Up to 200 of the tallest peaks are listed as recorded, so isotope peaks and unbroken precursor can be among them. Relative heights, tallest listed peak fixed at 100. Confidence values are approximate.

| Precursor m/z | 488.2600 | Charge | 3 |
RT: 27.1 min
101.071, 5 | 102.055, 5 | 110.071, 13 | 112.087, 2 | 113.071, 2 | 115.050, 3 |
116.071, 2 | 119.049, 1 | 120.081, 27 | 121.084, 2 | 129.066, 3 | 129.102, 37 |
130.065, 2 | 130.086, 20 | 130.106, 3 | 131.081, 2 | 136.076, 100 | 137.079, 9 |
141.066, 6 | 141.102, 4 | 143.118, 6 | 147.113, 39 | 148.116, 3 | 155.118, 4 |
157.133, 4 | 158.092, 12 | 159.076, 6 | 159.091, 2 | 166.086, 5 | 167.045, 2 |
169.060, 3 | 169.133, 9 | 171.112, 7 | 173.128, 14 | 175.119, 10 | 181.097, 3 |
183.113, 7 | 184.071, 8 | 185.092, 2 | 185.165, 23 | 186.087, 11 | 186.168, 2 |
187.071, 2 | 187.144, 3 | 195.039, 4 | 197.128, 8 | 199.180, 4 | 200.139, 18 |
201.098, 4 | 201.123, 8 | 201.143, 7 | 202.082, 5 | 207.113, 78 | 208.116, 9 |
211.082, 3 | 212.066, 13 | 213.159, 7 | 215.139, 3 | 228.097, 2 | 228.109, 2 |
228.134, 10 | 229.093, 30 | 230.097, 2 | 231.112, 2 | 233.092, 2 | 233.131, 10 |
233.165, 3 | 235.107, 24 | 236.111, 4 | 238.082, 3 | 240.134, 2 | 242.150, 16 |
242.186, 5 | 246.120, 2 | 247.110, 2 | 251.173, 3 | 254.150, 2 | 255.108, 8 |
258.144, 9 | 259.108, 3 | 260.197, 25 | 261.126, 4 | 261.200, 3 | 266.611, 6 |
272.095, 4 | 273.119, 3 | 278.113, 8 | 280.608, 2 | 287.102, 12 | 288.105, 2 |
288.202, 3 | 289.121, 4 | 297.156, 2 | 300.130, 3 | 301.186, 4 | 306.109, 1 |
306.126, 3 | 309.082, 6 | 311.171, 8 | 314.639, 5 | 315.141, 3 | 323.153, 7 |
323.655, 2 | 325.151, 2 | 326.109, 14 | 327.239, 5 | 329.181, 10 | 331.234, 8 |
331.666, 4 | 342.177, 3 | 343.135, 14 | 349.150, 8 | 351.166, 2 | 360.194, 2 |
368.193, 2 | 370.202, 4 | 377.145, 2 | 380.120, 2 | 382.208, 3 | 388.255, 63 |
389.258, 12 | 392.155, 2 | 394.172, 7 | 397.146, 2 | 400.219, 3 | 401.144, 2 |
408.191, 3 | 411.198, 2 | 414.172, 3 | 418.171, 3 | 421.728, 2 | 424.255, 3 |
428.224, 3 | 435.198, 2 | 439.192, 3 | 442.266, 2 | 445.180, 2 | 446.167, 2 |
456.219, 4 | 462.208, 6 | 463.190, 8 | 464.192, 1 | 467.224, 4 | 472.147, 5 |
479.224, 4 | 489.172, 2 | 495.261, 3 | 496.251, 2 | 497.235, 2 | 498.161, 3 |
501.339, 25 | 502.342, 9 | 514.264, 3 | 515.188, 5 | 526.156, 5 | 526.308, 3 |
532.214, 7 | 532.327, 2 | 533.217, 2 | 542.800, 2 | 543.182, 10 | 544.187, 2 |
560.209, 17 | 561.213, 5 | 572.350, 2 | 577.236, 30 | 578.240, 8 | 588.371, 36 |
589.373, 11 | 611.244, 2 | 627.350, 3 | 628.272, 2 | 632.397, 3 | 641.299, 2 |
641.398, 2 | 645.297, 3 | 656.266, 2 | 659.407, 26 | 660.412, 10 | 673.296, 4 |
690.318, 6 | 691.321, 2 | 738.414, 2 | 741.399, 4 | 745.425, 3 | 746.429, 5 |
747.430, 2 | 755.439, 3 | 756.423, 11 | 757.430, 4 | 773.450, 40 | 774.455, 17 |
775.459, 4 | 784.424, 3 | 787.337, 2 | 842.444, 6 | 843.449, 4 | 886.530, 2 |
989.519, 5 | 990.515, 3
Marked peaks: y1 147.113; y2 260.197; y3 331.234; y4 388.255; y5 501.339; y5 2+ 251.173; y6 588.371; y7 659.407; y8 773.450; y9 886.530; b2 235.107; b3 349.150; b4 463.190; b5 577.236; b6 690.318; y1-H2O 129.102; y1-NH3 130.086; y2-H2O 242.186; y7-H2O 641.398; y8-H2O 755.439; y8-NH3 756.423; b4-H2O 445.180; b4-NH3 446.167; b5-NH3 560.209; b6-NH3 673.296; b7-NH3 787.337; a2 207.113; a4 435.198; internal GA-CO 101.071; internal GA 129.066; internal AS-CO 131.081; internal AS-H2O 141.066; internal IG-CO 143.118; internal NA-CO 158.092; internal AS 159.076; internal IG 171.112; internal SI-CO 173.128; internal SI-H2O 183.113; internal NA 186.087; internal NI-CO 200.139; internal NN-CO 201.098; internal SI 201.123; internal NI 228.134; internal NN 229.093; internal SIG-H2O 240.134; internal IGA 242.150; internal NAS-H2O 255.108; internal SIG 258.144; internal NAS 273.119; internal YN 278.113; internal ASIG 329.181; internal NNI 342.177; internal NNN 343.135; internal YNN 392.155; internal NNNI 456.219; Imm-Y 136.076; y1-H2O iso1 130.106; Imm-Y iso1 137.079; y1 iso1 148.116; a2 iso1 208.116; internal NN iso1 230.097; b2 iso1 236.111; y2 iso1 261.200; y4 iso1 389.258; b4 iso1 464.192; y5 iso1 502.342; b5-NH3 iso1 561.213; b5 iso1 578.240; y6 iso1 589.373; y7 iso1 660.412; b6 iso1 691.321; y8-NH3 iso1 757.430; y8 iso1 774.455; y8 iso2 775.459
Peptide call: AYNNNINASIGALK (0.99)
Elemental formula: C63H103N19O21; Theoretical neutral mass: 1461.7576 Da; Matched intensity: 65%; Cleavages seen: 12 of 13; Observed mass: 1461.758 Da
Probably co-isolated: LVM(ox)LFTNTHTIR, 3+, precursor 487.93. Ions: y1 175.119; b2 213.159; y2 288.202; b3 360.194; y4 526.308; y6 741.399; y7 842.444; y8 989.519

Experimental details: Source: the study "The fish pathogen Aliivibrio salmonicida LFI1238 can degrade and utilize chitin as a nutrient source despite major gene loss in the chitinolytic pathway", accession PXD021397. The specimen is from Aliivibrio salmonicida LFI1238. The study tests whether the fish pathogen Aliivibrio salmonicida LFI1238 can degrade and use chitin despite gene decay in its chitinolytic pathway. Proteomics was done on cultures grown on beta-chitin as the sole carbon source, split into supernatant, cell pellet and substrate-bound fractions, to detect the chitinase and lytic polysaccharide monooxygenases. Recorded for this sample: strain: LFI1238; medium: minimal medium with 1% beta-chitin as sole carbon source; time: mid-exponential phase. The peptides come from proteins digested with trypsin. Spectra from Q Exactive, fragmentation method HCD.